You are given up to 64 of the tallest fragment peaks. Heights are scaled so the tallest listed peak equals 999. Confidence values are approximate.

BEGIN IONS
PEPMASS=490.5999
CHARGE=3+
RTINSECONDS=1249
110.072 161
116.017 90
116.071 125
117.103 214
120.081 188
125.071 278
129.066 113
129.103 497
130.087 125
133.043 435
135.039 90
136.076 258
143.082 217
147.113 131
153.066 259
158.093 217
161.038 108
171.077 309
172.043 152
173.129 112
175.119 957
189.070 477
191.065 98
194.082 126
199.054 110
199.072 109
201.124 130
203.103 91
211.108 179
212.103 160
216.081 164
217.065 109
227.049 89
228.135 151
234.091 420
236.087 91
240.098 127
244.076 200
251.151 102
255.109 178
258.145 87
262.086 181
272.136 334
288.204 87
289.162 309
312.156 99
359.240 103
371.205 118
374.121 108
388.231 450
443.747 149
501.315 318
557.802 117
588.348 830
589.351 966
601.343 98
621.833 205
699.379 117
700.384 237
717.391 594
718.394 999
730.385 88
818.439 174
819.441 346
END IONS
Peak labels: 175.119 -> y1 +R, 288.204 -> y2 +L, 359.240 -> y3 +A, 601.343 -> y5 +NQ, 730.385 -> y6 +E, 443.747 -> y7^2 +R, 557.802 -> y9^2 +LD, 621.833 -> y10^2 +Q, 228.135 -> b2 +VQ, 158.093 -> y1-NH3, 211.108 -> b2-NH3
Ranking:
#1 VQQLDRENQALR	99%
Modified residues: none; Chemical formula: C60H104N22O21; Error: +2.2 ppm; Cleavages seen: 8 of 11; Protein's organism: Mus musculus; Stretches of unproven order: V1-Q2, L4-D5, N8-Q9

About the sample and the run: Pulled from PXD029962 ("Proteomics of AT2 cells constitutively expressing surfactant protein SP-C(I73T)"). The material is from Mus musculus. Recorded for this sample: strain: C57BL/6J; material: isolated lung alveolar type 2 cells; genotype: Sftpc I73T knock-in with Emc3 deletion in AT2 cells (I73T/CreERT;Emc3 flox/flox). Digestion was done with trypsin. Fragmentation: HCD; instrument: Q Exactive HF.